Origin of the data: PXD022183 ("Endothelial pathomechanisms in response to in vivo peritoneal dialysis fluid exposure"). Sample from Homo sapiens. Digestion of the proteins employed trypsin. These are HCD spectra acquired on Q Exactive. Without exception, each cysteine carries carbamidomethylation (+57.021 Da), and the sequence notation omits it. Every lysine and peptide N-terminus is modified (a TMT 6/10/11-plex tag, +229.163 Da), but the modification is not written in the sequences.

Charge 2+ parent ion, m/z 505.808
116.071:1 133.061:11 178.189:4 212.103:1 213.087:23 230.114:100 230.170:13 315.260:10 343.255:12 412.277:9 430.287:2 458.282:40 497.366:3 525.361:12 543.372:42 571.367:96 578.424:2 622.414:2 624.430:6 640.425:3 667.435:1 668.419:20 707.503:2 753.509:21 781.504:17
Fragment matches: 116.071 -> y(1)+, 230.114 -> y(2)+, 343.255 -> b(1)+, 458.282 -> b(2)+, 571.367 -> b(3)+, 668.419 -> b(4)+, 781.504 -> b(5)+, 212.103 -> y(2)-H2O+, 213.087 -> y(2)-NH3+, 315.260 -> a(1)+, 430.287 -> a(2)+, 543.372 -> a(3)+, 640.425 -> a(4)+, 753.509 -> a(5)+, 230.170 -> tag ion
Leading candidate: IDIPINP
Match confidence: 0.45
Alternative assignments: IDIIPNP (0.25)
These differ by one swap of neighbours.